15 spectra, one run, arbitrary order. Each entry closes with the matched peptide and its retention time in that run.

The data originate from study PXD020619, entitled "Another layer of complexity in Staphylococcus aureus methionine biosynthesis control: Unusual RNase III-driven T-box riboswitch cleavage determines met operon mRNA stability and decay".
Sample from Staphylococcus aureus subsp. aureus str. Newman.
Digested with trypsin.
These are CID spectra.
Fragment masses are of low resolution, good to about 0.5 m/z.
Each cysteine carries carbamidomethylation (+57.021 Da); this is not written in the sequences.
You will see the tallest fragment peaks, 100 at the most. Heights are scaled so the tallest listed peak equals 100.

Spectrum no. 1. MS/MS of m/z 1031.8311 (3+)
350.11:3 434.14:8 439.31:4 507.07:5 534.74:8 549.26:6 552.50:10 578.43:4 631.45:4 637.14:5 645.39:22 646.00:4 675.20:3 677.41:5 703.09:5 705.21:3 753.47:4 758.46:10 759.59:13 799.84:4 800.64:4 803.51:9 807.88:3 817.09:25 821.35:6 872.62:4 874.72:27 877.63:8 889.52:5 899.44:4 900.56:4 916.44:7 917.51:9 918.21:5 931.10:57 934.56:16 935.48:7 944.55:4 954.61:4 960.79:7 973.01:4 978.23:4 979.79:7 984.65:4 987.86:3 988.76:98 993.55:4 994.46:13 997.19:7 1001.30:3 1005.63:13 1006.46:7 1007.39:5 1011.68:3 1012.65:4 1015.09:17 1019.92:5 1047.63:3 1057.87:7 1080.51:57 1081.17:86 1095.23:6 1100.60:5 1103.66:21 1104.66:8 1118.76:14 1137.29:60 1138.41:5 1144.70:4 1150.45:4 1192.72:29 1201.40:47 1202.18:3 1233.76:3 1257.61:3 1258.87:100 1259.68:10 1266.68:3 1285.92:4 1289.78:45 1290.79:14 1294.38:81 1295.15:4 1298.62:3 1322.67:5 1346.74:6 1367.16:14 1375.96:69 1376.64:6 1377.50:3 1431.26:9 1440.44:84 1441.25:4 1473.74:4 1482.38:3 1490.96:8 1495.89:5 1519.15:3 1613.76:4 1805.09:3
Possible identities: {"ITEYADQLLADLDDLDWPESLKDMQR": 0.99}
Matched peaks: 549.26 -> y4 | 552.50 -> y9 2+ | 578.43 -> b5 | 645.39 -> y10 2+ | 677.41 -> y5 | 758.46 -> y19 3+ | 759.59 -> y12 2+ | 803.51 -> b7-H2O | 817.09 -> y13 2+ | 821.35 -> b7 | 874.72 -> y14 2+ | 877.63 -> y7 | 916.44 -> b8-H2O | 917.51 -> b8-NH3 or y23 3+ | 931.10 -> y15 2+ | 934.56 -> b8 | 935.48 -> b8 13C | 988.76 -> y16 2+ | 994.46 -> y25 3+ | 1015.09 -> y17-H2O 2+ | 1047.63 -> b9 | 1080.51 -> y18 2+ | 1103.66 -> y9 | 1104.66 -> y9 13C | 1118.76 -> b10 | 1137.29 -> y19 2+ | 1201.40 -> y20 2+ | 1233.76 -> b11 | 1258.87 -> y21 2+ | 1289.78 -> y10 | 1290.79 -> y10 13C | 1294.38 -> y22 2+ | 1346.74 -> b12 | 1375.96 -> y23 2+ | 1431.26 -> y24-H2O 2+ | 1440.44 -> y24 2+ | 1490.96 -> y25 2+ | 1805.09 -> b16
Eluted at 145.1 min

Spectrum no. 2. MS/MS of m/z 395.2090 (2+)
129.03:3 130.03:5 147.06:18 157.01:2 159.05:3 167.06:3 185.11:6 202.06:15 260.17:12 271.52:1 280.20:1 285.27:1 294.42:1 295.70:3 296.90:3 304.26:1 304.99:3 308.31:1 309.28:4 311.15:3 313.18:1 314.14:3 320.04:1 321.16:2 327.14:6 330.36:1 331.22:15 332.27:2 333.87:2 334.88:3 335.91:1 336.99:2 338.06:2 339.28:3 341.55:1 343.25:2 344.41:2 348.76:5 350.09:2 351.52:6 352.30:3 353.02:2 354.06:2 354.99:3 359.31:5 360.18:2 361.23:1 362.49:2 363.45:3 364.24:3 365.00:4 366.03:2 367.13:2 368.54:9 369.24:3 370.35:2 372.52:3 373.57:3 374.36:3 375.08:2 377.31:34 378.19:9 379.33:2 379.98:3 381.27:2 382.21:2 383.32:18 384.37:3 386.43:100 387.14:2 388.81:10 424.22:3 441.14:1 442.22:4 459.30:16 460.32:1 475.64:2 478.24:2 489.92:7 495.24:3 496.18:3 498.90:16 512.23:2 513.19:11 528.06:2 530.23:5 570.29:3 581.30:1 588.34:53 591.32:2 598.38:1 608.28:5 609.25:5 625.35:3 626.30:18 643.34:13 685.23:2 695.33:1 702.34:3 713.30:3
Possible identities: {"SNEQALK": 0.99}
Matched peaks: 147.06 -> y1 | 185.11 -> b2-NH3 | 202.06 -> b2 | 260.17 -> y2 | 331.22 -> y3 or b3 | 386.43 -> precursor-H2O 2+ | 459.30 -> y4 | 460.32 -> y4 13C | 512.23 -> b5-H2O | 513.19 -> b5-NH3 | 530.23 -> b5 | 570.29 -> y5-H2O | 588.34 -> y5 | 625.35 -> b6-H2O | 626.30 -> b6-NH3 | 643.34 -> b6 | 702.34 -> y6
Eluted at 15.2 min

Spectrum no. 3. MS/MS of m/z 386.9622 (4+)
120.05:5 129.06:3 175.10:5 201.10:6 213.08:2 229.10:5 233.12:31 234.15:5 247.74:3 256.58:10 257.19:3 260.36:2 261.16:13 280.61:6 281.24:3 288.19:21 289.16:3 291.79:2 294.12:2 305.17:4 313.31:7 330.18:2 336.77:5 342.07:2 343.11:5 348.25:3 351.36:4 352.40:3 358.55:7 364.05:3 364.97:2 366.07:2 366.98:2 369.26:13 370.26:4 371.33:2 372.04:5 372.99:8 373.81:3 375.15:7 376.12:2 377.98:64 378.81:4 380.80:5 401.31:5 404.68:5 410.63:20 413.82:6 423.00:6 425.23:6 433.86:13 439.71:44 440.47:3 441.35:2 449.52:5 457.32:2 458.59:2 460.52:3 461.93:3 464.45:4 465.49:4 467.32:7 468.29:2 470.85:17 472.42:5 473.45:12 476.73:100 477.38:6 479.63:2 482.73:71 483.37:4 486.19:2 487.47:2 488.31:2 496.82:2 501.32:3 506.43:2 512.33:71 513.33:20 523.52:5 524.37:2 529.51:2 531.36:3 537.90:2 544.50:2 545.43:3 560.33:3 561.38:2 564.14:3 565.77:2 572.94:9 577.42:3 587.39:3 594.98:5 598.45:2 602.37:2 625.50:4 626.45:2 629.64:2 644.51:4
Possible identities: {"VEKNETEKDALIR": 0.99}
Matched peaks: 175.10 -> y1 | 229.10 -> b2 | 288.19 -> y2 | 401.31 -> y3 | 439.71 -> y11 3+ | 470.85 -> b8-H2O 2+ | 472.42 -> y4 | 473.45 -> y8 2+ | 482.73 -> y12 3+ | 572.94 -> b10 2+ | 587.39 -> y5
Eluted at 29.9 min

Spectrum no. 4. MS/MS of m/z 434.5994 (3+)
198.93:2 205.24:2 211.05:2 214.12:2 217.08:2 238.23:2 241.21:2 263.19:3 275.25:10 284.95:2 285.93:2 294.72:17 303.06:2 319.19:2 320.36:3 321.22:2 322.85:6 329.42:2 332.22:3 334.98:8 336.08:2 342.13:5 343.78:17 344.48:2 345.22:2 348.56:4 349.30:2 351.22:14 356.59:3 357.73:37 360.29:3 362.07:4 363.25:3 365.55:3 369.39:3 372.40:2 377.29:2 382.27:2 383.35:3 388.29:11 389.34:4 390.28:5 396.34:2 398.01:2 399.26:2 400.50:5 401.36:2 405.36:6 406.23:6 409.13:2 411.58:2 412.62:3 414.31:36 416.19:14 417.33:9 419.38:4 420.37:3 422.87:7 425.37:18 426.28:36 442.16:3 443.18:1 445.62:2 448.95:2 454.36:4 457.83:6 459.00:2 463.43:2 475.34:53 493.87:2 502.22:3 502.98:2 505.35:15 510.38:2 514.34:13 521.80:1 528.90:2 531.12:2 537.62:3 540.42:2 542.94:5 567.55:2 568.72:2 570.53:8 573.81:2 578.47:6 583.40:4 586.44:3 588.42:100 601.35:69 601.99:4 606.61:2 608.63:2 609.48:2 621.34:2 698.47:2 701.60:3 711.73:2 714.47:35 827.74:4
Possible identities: {"KLPDFILSLGAK": 0.99}
Matched peaks: 275.25 -> y3 | 294.72 -> y6 2+ | 351.22 -> y7 2+ | 357.73 -> b6 2+ | 388.29 -> y4 | 389.34 -> y4 13C | 414.31 -> b7 2+ | 426.28 -> a4 | 454.36 -> b4 | 475.34 -> y5 | 505.35 -> b9-H2O 2+ | 514.34 -> b9 2+ | 583.40 -> b5-H2O | 588.42 -> y6 | 601.35 -> b5 | 701.60 -> y7 | 714.47 -> b6
Eluted at 108.4 min

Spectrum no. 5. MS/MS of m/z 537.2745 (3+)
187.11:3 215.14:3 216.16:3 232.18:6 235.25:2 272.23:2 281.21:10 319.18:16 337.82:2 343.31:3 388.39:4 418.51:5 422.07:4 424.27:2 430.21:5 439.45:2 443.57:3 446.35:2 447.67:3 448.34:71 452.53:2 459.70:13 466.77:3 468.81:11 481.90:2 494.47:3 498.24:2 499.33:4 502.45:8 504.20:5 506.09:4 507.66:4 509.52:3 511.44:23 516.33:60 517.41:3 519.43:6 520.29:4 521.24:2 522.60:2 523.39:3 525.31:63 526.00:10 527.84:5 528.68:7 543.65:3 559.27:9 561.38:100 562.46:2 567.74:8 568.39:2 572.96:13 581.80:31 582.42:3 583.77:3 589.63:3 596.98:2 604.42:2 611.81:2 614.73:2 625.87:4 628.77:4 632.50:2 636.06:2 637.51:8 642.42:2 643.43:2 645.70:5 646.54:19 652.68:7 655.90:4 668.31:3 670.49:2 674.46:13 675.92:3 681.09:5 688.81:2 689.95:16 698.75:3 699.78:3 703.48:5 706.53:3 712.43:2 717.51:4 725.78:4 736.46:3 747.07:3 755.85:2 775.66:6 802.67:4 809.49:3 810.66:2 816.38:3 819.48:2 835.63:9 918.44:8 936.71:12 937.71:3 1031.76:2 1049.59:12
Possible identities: {"VSKEDFETILESGR": 0.99}
Matched peaks: 187.11 -> b2 | 232.18 -> y2 | 281.21 -> y5 2+ | 319.18 -> y3 | 448.34 -> y4 | 459.70 -> b8-H2O 2+ | 468.81 -> b8 2+ | 516.33 -> b9-H2O 2+ | 525.31 -> b9 2+ | 559.27 -> b5 | 561.38 -> y5 | 562.46 -> y5 13C | 572.96 -> b10-H2O 2+ | 581.80 -> b10 2+ | 637.51 -> b11-H2O 2+ | 646.54 -> b11 2+ | 674.46 -> y6 | 689.95 -> b12 2+ | 706.53 -> b6 | 835.63 -> b7 | 936.71 -> b8 | 937.71 -> b8 13C | 1049.59 -> b9
Eluted at 93.1 min

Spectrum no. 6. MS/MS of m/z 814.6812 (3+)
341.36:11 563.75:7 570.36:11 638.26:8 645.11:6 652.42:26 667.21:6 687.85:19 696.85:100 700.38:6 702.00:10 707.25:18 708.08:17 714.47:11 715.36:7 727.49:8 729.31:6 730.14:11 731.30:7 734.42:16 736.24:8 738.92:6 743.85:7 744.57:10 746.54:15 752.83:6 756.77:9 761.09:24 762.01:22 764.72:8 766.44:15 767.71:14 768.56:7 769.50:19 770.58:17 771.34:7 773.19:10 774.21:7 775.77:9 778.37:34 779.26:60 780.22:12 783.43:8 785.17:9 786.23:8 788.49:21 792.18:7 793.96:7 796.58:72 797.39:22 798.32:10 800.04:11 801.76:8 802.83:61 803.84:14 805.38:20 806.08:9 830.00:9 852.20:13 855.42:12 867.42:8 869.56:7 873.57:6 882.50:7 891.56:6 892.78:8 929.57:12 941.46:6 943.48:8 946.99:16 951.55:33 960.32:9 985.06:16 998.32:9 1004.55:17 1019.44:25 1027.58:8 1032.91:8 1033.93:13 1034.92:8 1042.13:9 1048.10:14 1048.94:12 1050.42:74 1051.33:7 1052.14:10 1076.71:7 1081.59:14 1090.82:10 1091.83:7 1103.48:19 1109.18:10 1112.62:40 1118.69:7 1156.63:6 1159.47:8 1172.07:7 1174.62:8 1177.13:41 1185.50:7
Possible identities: {"VYDETDEVVPDKNATSEDSEEA": 0.99}
Matched peaks: 696.85 -> y13 2+ | 746.54 -> y14 2+ | 752.83 -> b13 2+ | 766.44 -> y7 | 788.49 -> b14 2+ | 852.20 -> b7 | 867.42 -> y8 | 882.50 -> b16 2+ | 946.99 -> b17 2+ | 951.55 -> b8 | 1004.55 -> b18 2+ | 1032.91 -> y19 2+ | 1048.10 -> b19 2+ | 1050.42 -> b9 | 1051.33 -> b9 13C | 1090.82 -> y20 2+ | 1112.62 -> b20 2+ | 1172.07 -> y21 2+ | 1177.13 -> b21 2+
Eluted at 70.5 min

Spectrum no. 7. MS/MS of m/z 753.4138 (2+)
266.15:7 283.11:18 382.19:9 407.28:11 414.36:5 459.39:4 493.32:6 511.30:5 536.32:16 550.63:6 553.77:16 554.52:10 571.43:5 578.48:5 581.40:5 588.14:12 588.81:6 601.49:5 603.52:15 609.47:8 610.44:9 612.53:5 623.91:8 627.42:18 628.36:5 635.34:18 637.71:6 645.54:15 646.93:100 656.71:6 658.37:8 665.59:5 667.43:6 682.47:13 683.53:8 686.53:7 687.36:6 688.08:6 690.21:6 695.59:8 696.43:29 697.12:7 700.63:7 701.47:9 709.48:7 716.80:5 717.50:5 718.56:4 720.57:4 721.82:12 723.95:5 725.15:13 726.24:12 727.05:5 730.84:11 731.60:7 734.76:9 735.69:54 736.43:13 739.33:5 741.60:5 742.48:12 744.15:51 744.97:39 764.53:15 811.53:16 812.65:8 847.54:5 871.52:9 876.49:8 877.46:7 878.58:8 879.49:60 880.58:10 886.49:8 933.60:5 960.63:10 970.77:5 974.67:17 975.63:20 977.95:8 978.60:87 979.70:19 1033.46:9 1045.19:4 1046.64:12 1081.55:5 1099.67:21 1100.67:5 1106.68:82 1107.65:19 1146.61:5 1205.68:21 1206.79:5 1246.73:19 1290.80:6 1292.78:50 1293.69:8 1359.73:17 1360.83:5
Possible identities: {"NVSVKVDEVEFIK": 0.99}
Matched peaks: 283.11 -> b3-H2O | 382.19 -> b4-H2O | 407.28 -> y3 | 511.30 -> b5-NH3 | 536.32 -> y4 | 553.77 -> y9 2+ | 603.52 -> y10 2+ | 609.47 -> b6-H2O | 610.44 -> b6-NH3 | 627.42 -> b6 | 628.36 -> b6 13C | 635.34 -> y5 | 646.93 -> y11 2+ | 696.43 -> y12 2+ | 742.48 -> b7 | 744.15 -> precursor-H2O 2+ | 764.53 -> y6 | 871.52 -> b8 | 879.49 -> y7 | 880.58 -> y7 13C | 978.60 -> y8 | 979.70 -> y8 13C | 1081.55 -> b10-H2O | 1099.67 -> b10 | 1100.67 -> b10 13C | 1106.68 -> y9 | 1107.65 -> y9 13C | 1205.68 -> y10 | 1206.79 -> y10 13C | 1246.73 -> b11 | 1292.78 -> y11 | 1293.69 -> y11 13C | 1359.73 -> b12 | 1360.83 -> b12 13C
Eluted at 79.0 min

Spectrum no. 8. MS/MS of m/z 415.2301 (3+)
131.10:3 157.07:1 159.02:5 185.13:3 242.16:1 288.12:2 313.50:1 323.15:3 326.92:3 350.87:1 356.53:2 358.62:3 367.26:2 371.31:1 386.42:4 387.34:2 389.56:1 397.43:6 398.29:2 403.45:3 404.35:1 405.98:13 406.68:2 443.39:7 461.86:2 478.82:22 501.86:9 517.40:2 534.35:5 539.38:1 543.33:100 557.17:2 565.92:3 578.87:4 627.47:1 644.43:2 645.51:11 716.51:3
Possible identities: {"SAEALNNQIRK": 0.99}
Matched peaks: 131.10 -> a2 | 159.02 -> b2 | 405.98 -> b8-H2O 2+ | 443.39 -> y7 2+ | 478.82 -> y8 2+ | 534.35 -> y9-H2O 2+ | 543.33 -> y9 2+ | 578.87 -> y10 2+
Eluted at 26.1 min

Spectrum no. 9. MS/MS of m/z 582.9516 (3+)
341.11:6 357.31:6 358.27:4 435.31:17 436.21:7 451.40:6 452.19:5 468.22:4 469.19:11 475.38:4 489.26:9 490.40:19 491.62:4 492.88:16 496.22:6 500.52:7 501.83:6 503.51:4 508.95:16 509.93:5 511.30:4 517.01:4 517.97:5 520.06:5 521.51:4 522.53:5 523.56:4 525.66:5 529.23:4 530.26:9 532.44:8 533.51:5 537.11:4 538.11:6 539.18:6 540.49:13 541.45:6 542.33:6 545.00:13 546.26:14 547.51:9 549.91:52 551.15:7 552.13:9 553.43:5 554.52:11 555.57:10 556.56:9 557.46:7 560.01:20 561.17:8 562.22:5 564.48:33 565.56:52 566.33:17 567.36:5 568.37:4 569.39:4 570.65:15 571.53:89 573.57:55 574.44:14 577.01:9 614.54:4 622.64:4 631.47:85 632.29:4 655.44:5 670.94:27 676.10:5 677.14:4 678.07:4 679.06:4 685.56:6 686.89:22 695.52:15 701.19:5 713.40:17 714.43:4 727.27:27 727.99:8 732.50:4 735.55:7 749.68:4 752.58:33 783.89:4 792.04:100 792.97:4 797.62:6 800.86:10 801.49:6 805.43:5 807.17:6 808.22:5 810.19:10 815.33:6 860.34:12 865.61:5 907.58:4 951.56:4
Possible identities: {"QDNQYNDRPLNIEK": 0.99}
Matched peaks: 435.31 -> y7 2+ | 469.19 -> b4-NH3 | 492.88 -> y8 2+ | 508.95 -> b8-H2O 2+ | 549.91 -> y9 2+ | 577.01 -> precursor-H2O 3+ | 631.47 -> y10 2+ | 670.94 -> b11-H2O 2+ | 695.52 -> y11 2+ | 713.40 -> y6 | 714.43 -> y6 13C | 752.58 -> y12 2+ | 792.04 -> b13-H2O 2+ | 800.86 -> b13 2+ or y13-H2O 2+ | 810.19 -> y13 2+ | 860.34 -> b7-H2O
Eluted at 49.5 min

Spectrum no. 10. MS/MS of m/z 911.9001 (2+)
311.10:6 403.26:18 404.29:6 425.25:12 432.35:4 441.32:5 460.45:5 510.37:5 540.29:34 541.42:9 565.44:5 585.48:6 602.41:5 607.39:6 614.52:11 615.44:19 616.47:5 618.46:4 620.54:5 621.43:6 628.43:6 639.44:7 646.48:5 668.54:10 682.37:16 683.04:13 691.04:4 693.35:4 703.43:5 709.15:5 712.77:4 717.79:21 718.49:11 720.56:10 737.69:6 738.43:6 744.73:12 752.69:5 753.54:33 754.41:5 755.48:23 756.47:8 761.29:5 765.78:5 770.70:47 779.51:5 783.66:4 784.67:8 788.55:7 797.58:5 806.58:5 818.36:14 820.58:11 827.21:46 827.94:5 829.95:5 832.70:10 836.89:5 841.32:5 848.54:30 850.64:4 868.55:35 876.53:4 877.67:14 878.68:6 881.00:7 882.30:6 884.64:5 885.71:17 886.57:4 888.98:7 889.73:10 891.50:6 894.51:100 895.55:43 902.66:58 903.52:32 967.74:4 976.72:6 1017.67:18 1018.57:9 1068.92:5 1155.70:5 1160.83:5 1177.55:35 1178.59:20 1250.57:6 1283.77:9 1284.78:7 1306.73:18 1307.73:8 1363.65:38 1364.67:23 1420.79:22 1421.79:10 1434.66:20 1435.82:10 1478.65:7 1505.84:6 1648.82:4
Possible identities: {"GLFAAGECDFSQHGGNR": 0.99}
Matched peaks: 403.26 -> y4 | 404.29 -> y4 13C | 432.35 -> a5 | 460.45 -> b5 | 540.29 -> y5 | 541.42 -> y5 13C | 618.46 -> a7 | 628.43 -> b7-H2O | 646.48 -> b7 | 668.54 -> y6 | 682.37 -> y12 2+ | 717.79 -> y13 2+ | 738.43 -> y7-NH3 | 753.54 -> y14 2+ | 755.48 -> y7 | 756.47 -> y7 13C | 788.55 -> b8-H2O | 806.58 -> b8 | 827.21 -> y15 2+ | 884.64 -> y8-H2O | 902.66 -> y8 | 1017.67 -> y9 | 1018.57 -> y9 13C | 1155.70 -> b11 | 1177.55 -> y10 | 1178.59 -> y10 13C | 1283.77 -> b12 | 1284.78 -> b12 13C | 1306.73 -> y11 | 1307.73 -> y11 13C | 1363.65 -> y12 | 1364.67 -> y12 13C | 1420.79 -> b13 | 1421.79 -> b13 13C | 1434.66 -> y13 | 1435.82 -> y13 13C | 1505.84 -> y14 | 1648.82 -> b16
Eluted at 69.2 min

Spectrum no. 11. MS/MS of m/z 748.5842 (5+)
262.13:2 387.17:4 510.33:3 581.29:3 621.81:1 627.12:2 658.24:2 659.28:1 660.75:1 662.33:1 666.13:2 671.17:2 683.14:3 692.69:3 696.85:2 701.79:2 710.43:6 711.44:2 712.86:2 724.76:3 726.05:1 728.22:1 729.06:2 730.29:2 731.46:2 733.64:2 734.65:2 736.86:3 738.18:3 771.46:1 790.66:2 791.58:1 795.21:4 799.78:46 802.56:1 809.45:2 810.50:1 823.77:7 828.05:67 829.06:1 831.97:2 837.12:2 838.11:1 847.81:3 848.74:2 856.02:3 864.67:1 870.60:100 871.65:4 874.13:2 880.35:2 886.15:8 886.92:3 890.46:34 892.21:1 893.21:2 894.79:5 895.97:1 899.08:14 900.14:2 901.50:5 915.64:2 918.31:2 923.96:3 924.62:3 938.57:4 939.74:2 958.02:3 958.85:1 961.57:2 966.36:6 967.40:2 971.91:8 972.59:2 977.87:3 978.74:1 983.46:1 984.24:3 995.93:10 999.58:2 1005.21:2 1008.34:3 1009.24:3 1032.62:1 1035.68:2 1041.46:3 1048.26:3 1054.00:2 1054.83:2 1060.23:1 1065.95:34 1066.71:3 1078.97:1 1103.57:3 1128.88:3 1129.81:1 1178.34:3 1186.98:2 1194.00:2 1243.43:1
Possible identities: {"FNGIIPISQLSTHHIDSPSEVVKEGDEVEAYVTK": 0.99}
Matched peaks: 510.33 -> y4 | 581.29 -> y5 | 710.43 -> y6 | 711.44 -> y6 13C | 938.57 -> y8 | 939.74 -> y8 13C | 995.93 -> y27 3+ | 1065.95 -> y29 3+
Eluted at 123.9 min

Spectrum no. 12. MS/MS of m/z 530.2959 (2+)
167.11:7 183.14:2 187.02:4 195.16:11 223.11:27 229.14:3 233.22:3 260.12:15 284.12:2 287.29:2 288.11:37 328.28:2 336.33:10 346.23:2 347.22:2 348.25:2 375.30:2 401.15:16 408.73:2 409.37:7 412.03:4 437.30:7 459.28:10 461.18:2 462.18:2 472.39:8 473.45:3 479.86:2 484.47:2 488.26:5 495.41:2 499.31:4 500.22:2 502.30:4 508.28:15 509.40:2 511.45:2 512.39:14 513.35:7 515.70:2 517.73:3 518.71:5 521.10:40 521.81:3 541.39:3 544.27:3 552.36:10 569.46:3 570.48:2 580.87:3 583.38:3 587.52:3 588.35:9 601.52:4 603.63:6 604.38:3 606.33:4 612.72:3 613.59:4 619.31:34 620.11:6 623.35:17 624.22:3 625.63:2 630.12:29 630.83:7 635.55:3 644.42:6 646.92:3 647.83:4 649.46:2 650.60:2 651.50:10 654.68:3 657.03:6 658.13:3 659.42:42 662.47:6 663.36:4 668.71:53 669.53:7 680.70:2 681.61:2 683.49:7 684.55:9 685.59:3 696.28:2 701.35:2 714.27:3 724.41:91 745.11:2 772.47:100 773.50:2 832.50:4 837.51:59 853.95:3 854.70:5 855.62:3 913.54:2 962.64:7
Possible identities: {"TWLAELQAK": 0.99}
Matched peaks: 260.12 -> a2 | 288.11 -> b2 | 346.23 -> y3 | 401.15 -> b3 | 459.28 -> y4 | 521.10 -> precursor-H2O 2+ | 583.38 -> b5-H2O | 588.35 -> y5 | 659.42 -> y6 | 772.47 -> y7 | 773.50 -> y7 13C | 913.54 -> b8
Eluted at 86.3 min

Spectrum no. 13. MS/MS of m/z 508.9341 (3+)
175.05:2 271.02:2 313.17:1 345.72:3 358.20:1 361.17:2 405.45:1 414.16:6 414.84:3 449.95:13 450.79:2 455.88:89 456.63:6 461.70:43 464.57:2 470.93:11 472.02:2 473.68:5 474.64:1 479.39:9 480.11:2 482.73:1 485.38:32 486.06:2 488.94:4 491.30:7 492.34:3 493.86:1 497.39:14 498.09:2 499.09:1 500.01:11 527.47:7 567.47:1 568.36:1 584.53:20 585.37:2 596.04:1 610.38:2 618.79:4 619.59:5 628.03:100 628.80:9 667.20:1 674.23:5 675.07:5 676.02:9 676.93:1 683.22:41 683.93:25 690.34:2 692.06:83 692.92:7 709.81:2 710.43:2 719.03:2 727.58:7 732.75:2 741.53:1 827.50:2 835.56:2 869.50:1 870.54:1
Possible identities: {"AAQSNLIHSNKADR": 0.99}
Matched peaks: 345.72 -> y6 2+ | 414.16 -> y7 2+ | 461.70 -> b9 2+ or y12 3+ | 470.93 -> y8 2+ | 479.39 -> y13-H2O 3+ | 485.38 -> y13 3+ | 527.47 -> y9 2+ | 584.53 -> y10 2+ | 628.03 -> y11 2+ | 676.02 -> b13 2+ | 690.34 -> y6 | 692.06 -> y12 2+ | 727.58 -> y13 2+
Eluted at 18.8 min

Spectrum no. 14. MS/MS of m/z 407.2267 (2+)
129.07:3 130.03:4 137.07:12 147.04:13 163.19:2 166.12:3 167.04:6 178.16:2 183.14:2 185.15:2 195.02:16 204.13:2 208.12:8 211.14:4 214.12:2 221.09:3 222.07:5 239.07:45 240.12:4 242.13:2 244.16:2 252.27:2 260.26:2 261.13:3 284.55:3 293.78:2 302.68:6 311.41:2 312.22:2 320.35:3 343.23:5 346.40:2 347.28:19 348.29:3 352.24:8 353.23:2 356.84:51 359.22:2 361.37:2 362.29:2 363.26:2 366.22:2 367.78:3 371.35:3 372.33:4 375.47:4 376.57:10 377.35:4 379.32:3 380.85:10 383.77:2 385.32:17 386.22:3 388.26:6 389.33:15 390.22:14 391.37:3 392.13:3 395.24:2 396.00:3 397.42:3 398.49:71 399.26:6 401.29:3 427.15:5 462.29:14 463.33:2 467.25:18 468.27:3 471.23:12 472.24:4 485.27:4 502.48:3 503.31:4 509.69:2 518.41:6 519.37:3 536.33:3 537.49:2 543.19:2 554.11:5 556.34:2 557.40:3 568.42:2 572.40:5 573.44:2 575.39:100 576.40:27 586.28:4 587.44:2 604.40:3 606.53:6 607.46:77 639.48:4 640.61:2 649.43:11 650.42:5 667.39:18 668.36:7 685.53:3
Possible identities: {"THIDSIK": 0.99}
Matched peaks: 147.04 -> y1 | 211.14 -> a2 | 239.07 -> b2 | 260.26 -> y2 | 347.28 -> y3 | 352.24 -> b3 | 353.23 -> b3 13C | 356.84 -> y6 2+ | 398.49 -> precursor-H2O 2+ | 462.29 -> y4 | 463.33 -> y4 13C | 467.25 -> b4 | 468.27 -> b4 13C | 536.33 -> b5-H2O | 557.40 -> y5-H2O | 575.39 -> y5 | 576.40 -> y5 13C | 649.43 -> b6-H2O | 650.42 -> b6-H2O 13C | 667.39 -> b6 | 668.36 -> b6 13C
Eluted at 19.8 min

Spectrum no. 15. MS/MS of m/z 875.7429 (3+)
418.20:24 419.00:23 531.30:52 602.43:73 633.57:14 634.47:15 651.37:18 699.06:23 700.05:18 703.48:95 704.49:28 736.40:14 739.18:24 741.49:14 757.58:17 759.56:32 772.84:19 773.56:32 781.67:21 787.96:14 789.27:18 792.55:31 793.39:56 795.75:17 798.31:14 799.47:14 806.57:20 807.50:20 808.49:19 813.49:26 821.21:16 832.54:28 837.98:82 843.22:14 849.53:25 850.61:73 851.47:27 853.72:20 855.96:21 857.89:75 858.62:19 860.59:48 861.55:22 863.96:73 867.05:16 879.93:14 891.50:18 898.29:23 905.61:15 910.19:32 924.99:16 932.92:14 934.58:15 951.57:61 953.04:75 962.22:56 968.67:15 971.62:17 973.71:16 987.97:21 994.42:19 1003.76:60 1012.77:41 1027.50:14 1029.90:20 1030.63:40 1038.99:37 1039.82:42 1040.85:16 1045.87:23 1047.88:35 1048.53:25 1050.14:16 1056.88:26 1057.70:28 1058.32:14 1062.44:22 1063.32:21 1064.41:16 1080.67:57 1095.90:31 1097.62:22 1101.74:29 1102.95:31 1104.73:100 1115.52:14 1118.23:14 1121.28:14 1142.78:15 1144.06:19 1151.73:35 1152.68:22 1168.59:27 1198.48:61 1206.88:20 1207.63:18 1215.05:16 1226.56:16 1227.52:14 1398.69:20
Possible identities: {"IVEDGGHFLEEDGFETFTALQDR": 0.99}
Matched peaks: 418.20 -> y3 | 531.30 -> y4 | 602.43 -> y5 | 703.48 -> y6 | 704.49 -> y6 13C | 773.56 -> b14 2+ | 832.54 -> y7-H2O | 837.98 -> b15 2+ | 850.61 -> y7 | 851.47 -> y7 13C | 934.58 -> y8-NH3 | 951.57 -> y8 | 953.04 -> b17-H2O 2+ | 962.22 -> b17 2+ | 968.67 -> b9 | 1012.77 -> b18 2+ | 1056.88 -> y18 2+ | 1080.67 -> y9 | 1097.62 -> b10 | 1104.73 -> b20 2+ | 1142.78 -> y20 2+ | 1168.59 -> b21 2+ | 1398.69 -> b13
Eluted at 128.0 min